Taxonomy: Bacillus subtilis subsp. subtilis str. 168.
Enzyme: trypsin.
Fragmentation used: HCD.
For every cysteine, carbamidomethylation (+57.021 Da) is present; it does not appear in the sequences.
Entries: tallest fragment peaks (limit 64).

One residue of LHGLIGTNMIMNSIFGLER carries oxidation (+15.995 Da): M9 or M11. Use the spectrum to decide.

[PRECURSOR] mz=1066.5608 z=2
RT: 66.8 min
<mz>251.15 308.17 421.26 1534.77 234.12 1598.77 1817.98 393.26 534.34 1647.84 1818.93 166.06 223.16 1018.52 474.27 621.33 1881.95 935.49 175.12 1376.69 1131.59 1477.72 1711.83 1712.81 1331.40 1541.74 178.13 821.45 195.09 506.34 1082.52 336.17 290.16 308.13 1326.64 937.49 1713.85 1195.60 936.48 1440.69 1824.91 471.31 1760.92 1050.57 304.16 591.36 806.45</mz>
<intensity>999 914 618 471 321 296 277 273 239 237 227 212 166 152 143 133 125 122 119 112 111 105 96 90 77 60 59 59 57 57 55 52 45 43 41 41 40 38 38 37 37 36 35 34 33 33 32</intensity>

Site assignment: M11 (LHGLIGTNMIM(ox)NSIFGLER). Putting the modification on M11 matches b9 at 937.49, y9 at 1082.52 and y10 at 1195.60; putting it on M9 does not.

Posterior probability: 0.99
Assigned peaks:
175.12 → y1
195.09 → HG internal
223.16 → a2
251.15 → b2
290.16 → b3-H2O
304.16 → y2
308.17 → b3
393.26 → a4
421.26 → b4
474.27 → y4
506.34 → a5
534.34 → b5
591.36 → b6
621.33 → y5
806.45 → b8
821.45 → y7
935.49 → y8
937.49 → b9
1050.57 → b10
1082.52 → y9
1195.60 → y10
1326.64 → y11
1376.69 → y12-CH4SO
1440.69 → y12
1534.77 → y14-CH4SO
1541.74 → y13
1598.77 → y14
1647.84 → y15-CH4SO
1711.83 → y15
1760.92 → y16-CH4SO
1824.91 → y16
1881.95 → y17